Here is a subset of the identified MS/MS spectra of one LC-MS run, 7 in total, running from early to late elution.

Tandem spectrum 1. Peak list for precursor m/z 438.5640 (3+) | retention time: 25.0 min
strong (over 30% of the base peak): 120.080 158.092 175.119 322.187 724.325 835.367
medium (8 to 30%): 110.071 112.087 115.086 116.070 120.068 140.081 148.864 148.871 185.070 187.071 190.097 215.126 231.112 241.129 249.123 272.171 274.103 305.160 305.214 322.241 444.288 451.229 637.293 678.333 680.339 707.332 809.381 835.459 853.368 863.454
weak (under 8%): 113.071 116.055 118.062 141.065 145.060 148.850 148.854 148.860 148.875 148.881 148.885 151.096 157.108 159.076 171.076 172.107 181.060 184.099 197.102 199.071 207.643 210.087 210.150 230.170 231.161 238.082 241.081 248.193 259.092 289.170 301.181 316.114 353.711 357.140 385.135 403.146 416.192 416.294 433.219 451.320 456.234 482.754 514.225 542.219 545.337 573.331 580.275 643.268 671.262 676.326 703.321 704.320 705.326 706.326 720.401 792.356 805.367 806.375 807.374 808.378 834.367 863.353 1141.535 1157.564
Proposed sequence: [TMTpro]-RESGEEFR [confident, 99%]
Peak assignments: 120.080 -> immonium F, 175.119 -> y1, 322.187 -> y2, 158.092 -> y1-NH3, 724.325 -> y6, 305.160 -> y2-NH3, 853.368 -> y7, 112.087 -> immonium R-NH3, 187.071 -> int. GE, 637.293 -> y5, 305.214 -> tag ion, 451.229 -> y3, 835.459 -> a5, 274.103 -> int. ESG, 863.454 -> b5, 241.081 -> int. EE-H2O, 573.331 -> b2-NH3, 316.114 -> int. GEE, 259.092 -> int. EE, 159.076 -> int. GE-CO, 403.146 -> int. ESGE, 433.219 -> y3-H2O, 231.161 -> b1++, 157.108 -> y1-H2O, 145.060 -> int. SG, 580.275 -> y4

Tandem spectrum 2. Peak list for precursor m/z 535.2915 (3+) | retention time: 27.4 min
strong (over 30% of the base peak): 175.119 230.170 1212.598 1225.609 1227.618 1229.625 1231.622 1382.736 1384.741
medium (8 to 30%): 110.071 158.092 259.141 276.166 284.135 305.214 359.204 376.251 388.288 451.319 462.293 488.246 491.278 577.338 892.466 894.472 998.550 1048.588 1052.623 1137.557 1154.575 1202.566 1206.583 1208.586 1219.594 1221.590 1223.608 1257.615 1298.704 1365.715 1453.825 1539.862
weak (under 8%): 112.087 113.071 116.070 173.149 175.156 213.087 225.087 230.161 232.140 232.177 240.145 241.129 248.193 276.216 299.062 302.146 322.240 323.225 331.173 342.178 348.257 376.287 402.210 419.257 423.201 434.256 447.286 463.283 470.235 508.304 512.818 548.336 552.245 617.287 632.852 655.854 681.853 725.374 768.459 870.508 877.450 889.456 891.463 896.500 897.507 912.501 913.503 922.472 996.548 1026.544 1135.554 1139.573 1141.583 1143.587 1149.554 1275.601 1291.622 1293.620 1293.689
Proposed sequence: [TMTpro]-ADK[TMTpro]EEM[Oxidation]TR [fairly confident, 90%]
Peak assignments: 175.119 -> y1, 359.204 -> y3-CH4SO, 1052.623 -> b4, 488.246 -> y4-CH4SO, 305.214 -> tag ion, 491.278 -> b2, 276.166 -> y2, 259.141 -> y2-NH3, 376.251 -> b1, 158.092 -> y1-NH3, 462.293 -> b3++, 112.087 -> immonium R-NH3, 617.287 -> y5-CH4SO, 348.257 -> a1, 463.283 -> a2, 655.854 -> b6-H2O++, 423.201 -> y3, 552.245 -> y4

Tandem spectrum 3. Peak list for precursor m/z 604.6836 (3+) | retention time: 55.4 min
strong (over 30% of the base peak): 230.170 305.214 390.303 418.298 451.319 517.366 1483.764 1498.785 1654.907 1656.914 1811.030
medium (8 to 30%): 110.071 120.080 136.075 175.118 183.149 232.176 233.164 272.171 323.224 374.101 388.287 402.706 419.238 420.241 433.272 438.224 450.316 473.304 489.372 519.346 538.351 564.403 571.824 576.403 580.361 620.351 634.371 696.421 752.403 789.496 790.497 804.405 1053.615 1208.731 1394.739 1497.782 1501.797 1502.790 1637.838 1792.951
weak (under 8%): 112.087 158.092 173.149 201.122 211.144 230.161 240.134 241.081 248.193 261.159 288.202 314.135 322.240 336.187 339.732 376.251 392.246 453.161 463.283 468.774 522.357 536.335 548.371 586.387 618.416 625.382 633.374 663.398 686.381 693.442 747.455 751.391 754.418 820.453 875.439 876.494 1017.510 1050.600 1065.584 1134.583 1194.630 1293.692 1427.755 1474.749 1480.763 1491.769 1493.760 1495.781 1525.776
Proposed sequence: [TMTpro]-LTVEEEEAK[TMTpro]R [confident, 99%]
Peak assignments: 418.298 -> b1, 305.214 -> tag ion, 390.303 -> a1, 175.118 -> y1, 1394.739 -> y9, 519.346 -> b2, 618.416 -> b3, 747.455 -> b4, 468.774 -> y5++, 1293.692 -> y8, 1194.630 -> y7, 876.494 -> b5, 339.732 -> y3++, 1065.584 -> y6, 158.092 -> y1-NH3, 1134.583 -> b7, 112.087 -> immonium R-NH3

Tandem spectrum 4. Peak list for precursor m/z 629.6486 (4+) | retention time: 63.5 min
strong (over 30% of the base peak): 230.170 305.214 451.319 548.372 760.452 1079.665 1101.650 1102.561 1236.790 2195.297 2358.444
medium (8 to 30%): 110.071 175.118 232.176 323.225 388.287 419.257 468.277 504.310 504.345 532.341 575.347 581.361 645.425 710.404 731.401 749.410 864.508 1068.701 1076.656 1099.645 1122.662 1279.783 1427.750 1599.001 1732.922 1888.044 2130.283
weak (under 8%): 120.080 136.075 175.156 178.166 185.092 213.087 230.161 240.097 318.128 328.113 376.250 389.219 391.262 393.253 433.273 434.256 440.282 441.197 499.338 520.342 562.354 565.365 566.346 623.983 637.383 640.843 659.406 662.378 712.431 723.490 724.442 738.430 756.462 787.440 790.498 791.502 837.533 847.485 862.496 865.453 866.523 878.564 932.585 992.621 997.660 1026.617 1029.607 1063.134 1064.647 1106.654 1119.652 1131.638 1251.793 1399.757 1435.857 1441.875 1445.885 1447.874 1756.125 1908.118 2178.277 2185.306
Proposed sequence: [TMTpro]-NILDSK[TMTpro]PAANK[TMTpro]K[TMTpro] [confident, 99%]
Peak assignments: 451.319 -> y1, 1236.790 -> y6, 305.214 -> tag ion, 760.452 -> b4, 419.257 -> b1, 532.341 -> b2, 1279.783 -> b6, 645.425 -> b3, 1068.701 -> y4, 504.345 -> a2, 1756.125 -> y8, 1251.793 -> a6, 847.485 -> b5, 391.262 -> a1, 499.338 -> y3++, 724.442 -> b8++, 997.660 -> y3, 878.564 -> y8++, 992.621 -> y10++, 1447.874 -> b8

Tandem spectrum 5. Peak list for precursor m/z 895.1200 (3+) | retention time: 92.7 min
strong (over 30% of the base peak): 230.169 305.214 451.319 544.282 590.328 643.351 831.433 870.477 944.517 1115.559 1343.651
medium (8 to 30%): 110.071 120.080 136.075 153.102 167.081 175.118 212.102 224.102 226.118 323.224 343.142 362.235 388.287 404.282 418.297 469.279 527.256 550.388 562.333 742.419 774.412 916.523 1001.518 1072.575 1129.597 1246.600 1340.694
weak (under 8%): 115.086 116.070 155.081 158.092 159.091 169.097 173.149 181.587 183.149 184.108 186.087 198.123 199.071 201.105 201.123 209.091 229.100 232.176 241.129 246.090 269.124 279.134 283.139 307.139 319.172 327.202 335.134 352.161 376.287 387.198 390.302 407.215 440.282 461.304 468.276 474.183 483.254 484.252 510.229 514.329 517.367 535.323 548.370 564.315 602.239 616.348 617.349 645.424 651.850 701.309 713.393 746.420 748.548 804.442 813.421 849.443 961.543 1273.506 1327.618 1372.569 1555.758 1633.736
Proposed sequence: [TMTpro]-GPMPSGIQGPNPMNMGAVVPQGSR [confident, 99%]
Peak assignments: 544.282 -> y5, 590.328 -> b3, 831.433 -> b6, 870.477 -> y9, 1343.651 -> y13, 305.214 -> tag ion, 944.517 -> b7, 1115.559 -> y11, 643.351 -> y6, 175.118 -> y1, 1072.575 -> b8, 1001.518 -> y10, 562.333 -> a3, 362.235 -> b1, 916.523 -> a7, 1129.597 -> b9, 527.256 -> y5-NH3, 212.102 -> int. PN, 742.419 -> y7, 226.118 -> int. PQ, 774.412 -> b5, 343.142 -> int. NPM, 1340.694 -> b11, 1246.600 -> y12, 201.105 -> int. PM-CO, 158.092 -> y1-NH3, 186.087 -> int. QG, 229.100 -> int. PM, 246.090 -> int. MN, 155.081 -> int. GP, 269.124 -> int. GPN, 483.254 -> int. PSGIQ, 283.139 -> int. QGP, 184.108 -> int. PN-CO, 319.172 -> y3, 602.239 -> int. PMNMGA, 198.123 -> int. PQ-CO, 327.202 -> int. GAVV, 474.183 -> int. PMNM, 746.420 -> a5, 813.421 -> b6-H2O

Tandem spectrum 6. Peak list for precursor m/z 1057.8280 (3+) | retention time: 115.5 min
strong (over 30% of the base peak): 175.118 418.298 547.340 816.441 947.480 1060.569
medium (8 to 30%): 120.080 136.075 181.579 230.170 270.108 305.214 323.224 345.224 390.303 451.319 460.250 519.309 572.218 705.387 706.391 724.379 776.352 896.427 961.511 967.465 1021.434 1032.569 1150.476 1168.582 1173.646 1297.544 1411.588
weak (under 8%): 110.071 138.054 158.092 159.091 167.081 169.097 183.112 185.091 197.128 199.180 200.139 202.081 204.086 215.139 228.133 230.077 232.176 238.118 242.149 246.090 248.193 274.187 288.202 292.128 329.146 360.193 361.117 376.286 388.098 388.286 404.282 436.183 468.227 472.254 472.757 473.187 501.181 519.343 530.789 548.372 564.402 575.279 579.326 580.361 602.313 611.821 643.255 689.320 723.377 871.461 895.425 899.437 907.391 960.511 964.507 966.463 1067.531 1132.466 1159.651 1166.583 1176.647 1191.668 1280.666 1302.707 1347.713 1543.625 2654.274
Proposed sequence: [TMTpro]-IEPGDMLLQVNDMNFENMSNDDAVR [confident, 99%]
Peak assignments: 816.441 -> b5, 947.480 -> b6, 547.340 -> b2, 1060.569 -> b7, 175.118 -> y1, 418.298 -> b1, 345.224 -> y3, 460.250 -> y4, 270.108 -> int. PGD, 305.214 -> tag ion, 1173.646 -> b8, 776.352 -> y7, 390.303 -> a1, 1021.434 -> y9, 1150.476 -> y10, 1411.588 -> y12, 1297.544 -> y11, 120.080 -> immonium F, 1032.569 -> a7, 242.149 -> int. LQ, 230.077 -> int. ND, 907.391 -> y8, 689.320 -> y6, 158.092 -> y1-NH3, 200.139 -> int. QV-CO, 274.187 -> y2, 361.117 -> int. NDM, 329.146 -> int. VND, 1132.466 -> y10-H2O, 246.090 -> int. MN, 575.279 -> y5, 202.081 -> int. SN, 228.133 -> int. QV, 519.343 -> a2

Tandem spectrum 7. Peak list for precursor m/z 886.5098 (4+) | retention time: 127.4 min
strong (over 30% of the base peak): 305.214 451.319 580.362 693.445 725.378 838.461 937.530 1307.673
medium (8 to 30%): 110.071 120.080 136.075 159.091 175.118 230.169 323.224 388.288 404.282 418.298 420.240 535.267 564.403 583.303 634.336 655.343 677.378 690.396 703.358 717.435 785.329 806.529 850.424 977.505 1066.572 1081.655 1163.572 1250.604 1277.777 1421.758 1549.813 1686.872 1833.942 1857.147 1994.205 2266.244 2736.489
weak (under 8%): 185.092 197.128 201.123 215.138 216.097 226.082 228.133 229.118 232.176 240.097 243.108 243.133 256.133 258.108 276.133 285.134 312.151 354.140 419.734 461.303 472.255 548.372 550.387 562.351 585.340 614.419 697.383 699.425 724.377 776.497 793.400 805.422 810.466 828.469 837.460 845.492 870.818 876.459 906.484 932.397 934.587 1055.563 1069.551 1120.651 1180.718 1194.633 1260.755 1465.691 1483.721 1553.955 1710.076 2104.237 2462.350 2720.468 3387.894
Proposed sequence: [TMTpro]-DYAAIVEQNLQHFK[TMTpro]PVFQLLEK[TMTpro] [confident, 99%]
Peak assignments: 725.378 -> b4, 838.461 -> b5, 451.319 -> y1, 937.530 -> b6, 580.362 -> y2, 693.445 -> y3, 305.214 -> tag ion, 1277.777 -> y8, 120.080 -> immonium F, 1066.572 -> b7, 420.240 -> b1, 806.529 -> y4, 2266.244 -> b14, 110.071 -> immonium H, 583.303 -> b2, 1421.758 -> b10, 1081.655 -> y6, 136.075 -> immonium Y, 1994.205 -> y11, 1857.147 -> y10, 1833.942 -> b13, 1686.872 -> b12, 1549.813 -> b11, 717.435 -> int. HFK[TMTpro], 229.118 -> int. VE, 810.466 -> a5, 1710.076 -> y9, 1194.633 -> b8, 197.128 -> int. PV, 934.587 -> y5, 562.351 -> y2-H2O, 285.134 -> int. HF, 472.255 -> int. PVFQ, 2720.468 -> b18-NH3, 201.123 -> int. VE-CO, 240.097 -> int. EQ-H2O, 276.133 -> int. FQ, 585.340 -> int. PVFQL, 258.108 -> int. EQ, 243.108 -> int. QN, 697.383 -> a4, 2462.350 -> b16, 2104.237 -> y12-H2O, 243.133 -> int. LE, 1260.755 -> y8-NH3, 1180.718 -> y7, 215.138 -> int. LE-CO, 228.133 -> int. NL, 776.497 -> int. FK[TMTpro]PV, 845.492 -> int. QHFK[TMTpro]

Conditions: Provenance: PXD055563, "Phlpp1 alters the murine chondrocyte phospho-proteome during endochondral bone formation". The sample was obtained from Mus musculus. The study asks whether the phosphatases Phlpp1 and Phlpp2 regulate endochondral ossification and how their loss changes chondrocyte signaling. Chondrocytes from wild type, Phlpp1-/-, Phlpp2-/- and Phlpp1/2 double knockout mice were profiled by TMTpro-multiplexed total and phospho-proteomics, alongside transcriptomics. Sample conditions: material: chondrocytes; extract: total protein (unenriched); fraction: 09. Proteolysis was carried out with trypsin. Acquisition instrument: Orbitrap Fusion Lumos.